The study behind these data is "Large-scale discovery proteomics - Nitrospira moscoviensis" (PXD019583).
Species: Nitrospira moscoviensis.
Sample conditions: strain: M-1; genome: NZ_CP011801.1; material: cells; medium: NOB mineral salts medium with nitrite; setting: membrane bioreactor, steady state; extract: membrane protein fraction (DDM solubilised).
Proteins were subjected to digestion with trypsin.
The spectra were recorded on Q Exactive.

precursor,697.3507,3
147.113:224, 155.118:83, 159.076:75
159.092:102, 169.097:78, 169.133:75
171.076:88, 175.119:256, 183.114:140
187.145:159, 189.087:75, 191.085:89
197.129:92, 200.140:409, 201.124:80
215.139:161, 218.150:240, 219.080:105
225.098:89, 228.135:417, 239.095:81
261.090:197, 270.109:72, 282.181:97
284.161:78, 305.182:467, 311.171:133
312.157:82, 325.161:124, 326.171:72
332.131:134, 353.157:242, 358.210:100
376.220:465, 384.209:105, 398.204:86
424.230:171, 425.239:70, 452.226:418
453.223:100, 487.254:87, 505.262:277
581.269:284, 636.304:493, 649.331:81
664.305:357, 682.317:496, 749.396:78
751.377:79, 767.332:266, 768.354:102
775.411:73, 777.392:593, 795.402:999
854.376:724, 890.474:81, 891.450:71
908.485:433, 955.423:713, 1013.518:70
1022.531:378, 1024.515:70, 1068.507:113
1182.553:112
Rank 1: GASHVETLINLTSMMEASAK
Posterior probability: 99%
Monoisotopic mass: 2089.0184 Da | Matched intensity: 81% | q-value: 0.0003 | Species: Nitrospira moscoviensis | Observed mass: 2089.030 Da | Order not fixed by the main ion series: G1-H4, S13-M14
Fragment ions:
  147.113 y1
  159.076 int. AS
  171.076 int. TS-H2O
  187.145 int. TL-CO
  189.087 int. TS
  191.085 int. SM-CO
  197.129 int. TL-H2O
  200.140 y2-H2O
  201.124 y2-NH3
  215.139 int. TL
  218.150 y2
  219.080 int. SM
  225.098 int. SH
  228.135 int. IN
  261.090 int. ME
  305.182 y3
  325.161 a4
  332.131 int. MEA
  353.157 b4
  358.210 y4-H2O
  376.220 y4
  398.204 b8++
  424.230 a5
  452.226 b5
  487.254 y5-H2O
  505.262 y5
  581.269 b6
  636.304 y6
  664.305 b7-H2O
  682.317 b7
  777.392 b8-H2O
  795.402 b8
  854.376 y8
  890.474 b9-H2O
  908.485 b9
  955.423 y9
  1022.531 b10
  1068.507 y10
  1182.553 y11